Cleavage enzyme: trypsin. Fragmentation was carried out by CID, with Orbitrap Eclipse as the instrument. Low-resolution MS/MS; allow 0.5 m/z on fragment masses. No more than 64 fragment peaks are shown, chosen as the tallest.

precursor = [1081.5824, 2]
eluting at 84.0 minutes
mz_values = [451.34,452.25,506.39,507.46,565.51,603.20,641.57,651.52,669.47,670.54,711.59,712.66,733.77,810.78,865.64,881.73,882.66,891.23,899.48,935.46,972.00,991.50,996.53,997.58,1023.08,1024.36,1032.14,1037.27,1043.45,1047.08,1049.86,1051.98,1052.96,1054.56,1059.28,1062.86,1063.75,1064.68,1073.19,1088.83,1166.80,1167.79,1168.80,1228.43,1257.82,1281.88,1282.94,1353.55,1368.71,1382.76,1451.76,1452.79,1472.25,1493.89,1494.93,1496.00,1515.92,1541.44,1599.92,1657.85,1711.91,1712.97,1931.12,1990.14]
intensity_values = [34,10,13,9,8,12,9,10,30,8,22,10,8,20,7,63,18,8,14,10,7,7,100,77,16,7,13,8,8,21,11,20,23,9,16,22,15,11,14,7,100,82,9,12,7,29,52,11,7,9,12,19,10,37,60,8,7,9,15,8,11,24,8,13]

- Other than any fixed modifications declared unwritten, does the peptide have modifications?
  Yes, as follows: a TMTpro tag on the N-terminus and a TMTpro tag on K14.

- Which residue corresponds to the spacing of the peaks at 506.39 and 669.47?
  That is a gap of 163.08, so it matches tyrosine (Y) (residue mass 163.06).

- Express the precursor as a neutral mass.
  2161.150 Da [(m/z − 1.00728) × 2].

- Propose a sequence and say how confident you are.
  [+304.2071]-NSYPDDGLGEVFLK[+304.2071] (0.99)

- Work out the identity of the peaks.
  451.34 is y(1), 711.59 is y(3), 810.78 is y(4), 1166.80 is y(8), 1281.88 is y(9), 1493.89 is y(11), 506.39 is b(2), 669.47 is b(3), 881.73 is b(5), 996.53 is b(6), 1451.76 is b(11), 1711.91 is b(13), 651.52 is b(3)-H2O, 641.57 is y(9)++ or a(3), 452.25 is y(1) isotope, 670.54 is b(3) isotope, 712.66 is y(3) isotope, 882.66 is b(5) isotope, 997.58 is b(6) isotope, 1167.79 is y(8) isotope

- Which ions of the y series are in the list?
  y1, y3, y4, y8, y9 and y11.

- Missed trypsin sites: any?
  None were missed.